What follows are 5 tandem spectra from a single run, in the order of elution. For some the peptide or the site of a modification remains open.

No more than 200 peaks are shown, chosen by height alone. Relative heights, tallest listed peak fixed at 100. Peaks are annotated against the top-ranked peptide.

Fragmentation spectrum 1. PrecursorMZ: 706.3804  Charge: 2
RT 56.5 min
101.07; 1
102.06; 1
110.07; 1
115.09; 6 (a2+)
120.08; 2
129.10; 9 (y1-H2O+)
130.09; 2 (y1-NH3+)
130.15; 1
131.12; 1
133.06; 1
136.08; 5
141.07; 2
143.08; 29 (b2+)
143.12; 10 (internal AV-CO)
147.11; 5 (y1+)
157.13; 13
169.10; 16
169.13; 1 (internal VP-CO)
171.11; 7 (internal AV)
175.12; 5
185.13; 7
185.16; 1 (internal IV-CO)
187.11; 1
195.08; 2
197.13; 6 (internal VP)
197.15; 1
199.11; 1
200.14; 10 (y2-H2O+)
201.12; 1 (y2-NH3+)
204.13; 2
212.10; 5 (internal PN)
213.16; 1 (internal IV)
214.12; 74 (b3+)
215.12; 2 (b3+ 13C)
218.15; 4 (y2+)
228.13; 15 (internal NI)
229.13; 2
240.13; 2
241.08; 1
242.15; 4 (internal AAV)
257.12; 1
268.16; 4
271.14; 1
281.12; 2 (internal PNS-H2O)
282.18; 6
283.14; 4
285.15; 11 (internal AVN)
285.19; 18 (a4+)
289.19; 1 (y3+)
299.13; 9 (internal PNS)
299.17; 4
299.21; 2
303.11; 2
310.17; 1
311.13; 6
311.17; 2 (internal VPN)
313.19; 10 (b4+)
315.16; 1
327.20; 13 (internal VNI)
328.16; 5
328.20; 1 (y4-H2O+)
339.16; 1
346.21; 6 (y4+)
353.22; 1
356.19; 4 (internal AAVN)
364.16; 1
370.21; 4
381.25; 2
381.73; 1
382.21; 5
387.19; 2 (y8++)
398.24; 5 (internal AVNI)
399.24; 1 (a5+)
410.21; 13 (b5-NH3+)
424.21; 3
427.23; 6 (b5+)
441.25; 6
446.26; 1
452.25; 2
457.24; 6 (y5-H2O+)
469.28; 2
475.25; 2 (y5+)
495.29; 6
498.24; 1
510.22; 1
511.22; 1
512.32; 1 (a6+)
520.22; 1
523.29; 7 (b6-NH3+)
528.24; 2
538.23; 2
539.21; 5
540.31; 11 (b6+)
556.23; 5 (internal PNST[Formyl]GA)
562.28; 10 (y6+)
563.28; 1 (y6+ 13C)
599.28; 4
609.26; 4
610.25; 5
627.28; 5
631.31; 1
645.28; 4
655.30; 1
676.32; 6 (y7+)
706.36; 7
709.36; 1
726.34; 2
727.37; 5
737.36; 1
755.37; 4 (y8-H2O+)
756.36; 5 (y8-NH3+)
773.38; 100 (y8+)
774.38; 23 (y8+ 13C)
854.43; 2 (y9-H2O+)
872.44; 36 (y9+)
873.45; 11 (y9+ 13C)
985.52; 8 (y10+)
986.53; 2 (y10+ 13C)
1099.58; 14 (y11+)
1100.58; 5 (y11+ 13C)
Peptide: AAAVNIVPNST[Formyl]GAAK
ID confidence: 0.80
Next best: AAAVNIVPNS[Formyl]TGAAK, 0.10
The peaks do not settle the modification site.

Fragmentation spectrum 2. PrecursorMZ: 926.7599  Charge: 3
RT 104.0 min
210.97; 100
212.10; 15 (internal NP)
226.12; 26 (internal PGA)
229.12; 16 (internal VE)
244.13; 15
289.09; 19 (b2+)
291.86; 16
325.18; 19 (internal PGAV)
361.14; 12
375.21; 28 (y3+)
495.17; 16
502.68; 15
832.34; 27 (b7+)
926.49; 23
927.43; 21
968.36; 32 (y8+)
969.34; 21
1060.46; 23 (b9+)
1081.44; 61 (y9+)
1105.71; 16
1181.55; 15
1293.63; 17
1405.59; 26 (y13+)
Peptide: C[Carbamidomethyl]QIC[Carbamidomethyl]GNVVEVVNPGAVLSC[Carbamidomethyl]C[Carbamidomethyl]GEPMK via the M+1 peak
ID confidence: 0.90

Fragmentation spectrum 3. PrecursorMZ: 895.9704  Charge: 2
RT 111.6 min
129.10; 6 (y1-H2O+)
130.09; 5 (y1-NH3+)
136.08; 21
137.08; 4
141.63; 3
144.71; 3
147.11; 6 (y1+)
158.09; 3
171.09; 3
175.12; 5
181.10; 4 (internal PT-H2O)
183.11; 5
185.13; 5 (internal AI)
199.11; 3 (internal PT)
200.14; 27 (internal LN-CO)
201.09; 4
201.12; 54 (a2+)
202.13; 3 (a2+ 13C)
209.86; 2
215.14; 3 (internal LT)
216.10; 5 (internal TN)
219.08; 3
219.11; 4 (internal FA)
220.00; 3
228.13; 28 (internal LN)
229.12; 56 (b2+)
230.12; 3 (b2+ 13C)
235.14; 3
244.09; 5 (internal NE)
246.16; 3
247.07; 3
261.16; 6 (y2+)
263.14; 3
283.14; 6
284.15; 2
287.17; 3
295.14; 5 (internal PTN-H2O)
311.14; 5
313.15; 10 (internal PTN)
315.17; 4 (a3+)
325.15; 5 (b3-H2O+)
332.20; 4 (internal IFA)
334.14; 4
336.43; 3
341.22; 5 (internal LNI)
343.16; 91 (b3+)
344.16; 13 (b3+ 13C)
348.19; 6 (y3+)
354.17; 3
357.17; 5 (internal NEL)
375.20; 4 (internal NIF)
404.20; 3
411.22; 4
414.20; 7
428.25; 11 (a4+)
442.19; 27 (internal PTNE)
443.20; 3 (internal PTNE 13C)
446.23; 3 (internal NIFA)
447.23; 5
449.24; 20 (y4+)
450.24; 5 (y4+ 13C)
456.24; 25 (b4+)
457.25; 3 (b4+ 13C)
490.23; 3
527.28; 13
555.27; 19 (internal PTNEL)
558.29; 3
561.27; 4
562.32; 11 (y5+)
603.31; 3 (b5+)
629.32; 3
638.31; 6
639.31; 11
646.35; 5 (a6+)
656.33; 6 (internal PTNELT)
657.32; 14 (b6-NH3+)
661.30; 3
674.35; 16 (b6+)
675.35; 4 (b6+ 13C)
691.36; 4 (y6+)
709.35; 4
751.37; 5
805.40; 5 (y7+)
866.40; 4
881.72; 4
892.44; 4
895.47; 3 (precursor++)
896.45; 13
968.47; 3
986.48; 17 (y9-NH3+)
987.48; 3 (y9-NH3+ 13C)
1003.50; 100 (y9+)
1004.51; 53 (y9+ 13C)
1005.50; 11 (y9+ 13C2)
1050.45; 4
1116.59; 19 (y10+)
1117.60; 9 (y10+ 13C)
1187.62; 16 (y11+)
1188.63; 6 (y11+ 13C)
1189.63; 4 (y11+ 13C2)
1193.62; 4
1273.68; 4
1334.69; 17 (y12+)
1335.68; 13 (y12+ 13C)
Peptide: DLNIFAIPTNELTSNK via the M+1 peak
ID confidence: 0.99

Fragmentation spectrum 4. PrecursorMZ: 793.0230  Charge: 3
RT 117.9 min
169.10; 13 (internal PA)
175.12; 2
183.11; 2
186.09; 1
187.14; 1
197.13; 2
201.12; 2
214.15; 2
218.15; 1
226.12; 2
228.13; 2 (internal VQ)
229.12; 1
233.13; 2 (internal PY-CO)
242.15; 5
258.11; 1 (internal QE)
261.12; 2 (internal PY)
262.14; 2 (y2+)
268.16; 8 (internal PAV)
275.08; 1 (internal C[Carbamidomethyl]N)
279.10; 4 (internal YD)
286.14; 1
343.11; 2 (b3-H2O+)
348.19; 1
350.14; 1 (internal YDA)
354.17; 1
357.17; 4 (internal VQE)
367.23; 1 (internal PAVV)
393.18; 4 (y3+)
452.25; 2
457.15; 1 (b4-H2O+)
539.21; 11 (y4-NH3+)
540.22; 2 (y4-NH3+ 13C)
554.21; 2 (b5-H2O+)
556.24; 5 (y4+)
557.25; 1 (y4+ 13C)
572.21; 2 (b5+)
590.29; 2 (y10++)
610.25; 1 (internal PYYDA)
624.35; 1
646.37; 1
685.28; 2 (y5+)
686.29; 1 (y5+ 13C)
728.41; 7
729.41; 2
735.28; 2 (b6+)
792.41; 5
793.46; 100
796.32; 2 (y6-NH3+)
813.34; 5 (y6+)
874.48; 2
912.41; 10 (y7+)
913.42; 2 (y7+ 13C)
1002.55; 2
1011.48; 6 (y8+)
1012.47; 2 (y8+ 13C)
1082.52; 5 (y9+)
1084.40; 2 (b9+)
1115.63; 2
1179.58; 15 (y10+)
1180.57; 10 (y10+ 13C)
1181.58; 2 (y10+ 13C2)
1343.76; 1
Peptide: EAC[Carbamidomethyl]NPYYDALPAVVQEYMDK via the M+1 peak
ID confidence: 0.99

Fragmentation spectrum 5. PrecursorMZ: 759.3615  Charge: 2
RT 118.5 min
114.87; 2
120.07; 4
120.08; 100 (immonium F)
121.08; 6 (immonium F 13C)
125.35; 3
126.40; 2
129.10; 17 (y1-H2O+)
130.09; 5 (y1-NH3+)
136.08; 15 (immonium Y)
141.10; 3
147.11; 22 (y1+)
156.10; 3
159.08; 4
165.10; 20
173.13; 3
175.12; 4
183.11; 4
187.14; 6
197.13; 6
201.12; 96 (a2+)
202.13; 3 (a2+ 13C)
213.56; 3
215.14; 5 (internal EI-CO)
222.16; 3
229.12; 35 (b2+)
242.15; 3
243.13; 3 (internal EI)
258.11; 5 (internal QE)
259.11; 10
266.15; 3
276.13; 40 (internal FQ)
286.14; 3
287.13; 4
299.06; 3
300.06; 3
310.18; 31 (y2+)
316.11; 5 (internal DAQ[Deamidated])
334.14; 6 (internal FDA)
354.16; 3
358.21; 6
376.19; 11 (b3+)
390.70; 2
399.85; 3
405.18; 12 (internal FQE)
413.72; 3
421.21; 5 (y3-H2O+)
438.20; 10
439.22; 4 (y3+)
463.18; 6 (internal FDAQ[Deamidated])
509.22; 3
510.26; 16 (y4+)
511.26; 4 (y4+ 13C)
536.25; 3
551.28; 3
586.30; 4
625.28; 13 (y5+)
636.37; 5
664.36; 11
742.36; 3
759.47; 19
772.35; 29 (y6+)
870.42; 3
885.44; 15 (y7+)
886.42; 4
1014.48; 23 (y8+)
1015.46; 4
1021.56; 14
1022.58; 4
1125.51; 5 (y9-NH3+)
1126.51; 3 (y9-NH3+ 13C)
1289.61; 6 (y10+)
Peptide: DIFQEIFDAQ[Deamidated]YK
ID confidence: 0.99

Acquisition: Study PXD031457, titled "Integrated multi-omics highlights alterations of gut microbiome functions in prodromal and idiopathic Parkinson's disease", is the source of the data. Multi-omics study (metagenomics, metatranscriptomics, metabolomics and metaproteomics) of fecal microbiomes from people with Parkinson's disease, people with idiopathic REM sleep behaviour disorder (a prodrome of Parkinson's disease) and healthy controls. These runs are label-free metaproteomics of stool samples, aimed at functional differences of the gut microbiome between the groups. Sample conditions: organism: human gut metagenome; material: feces. Cleavage enzyme: trypsin. Measurements were performed with Q Exactive HF as the instrument.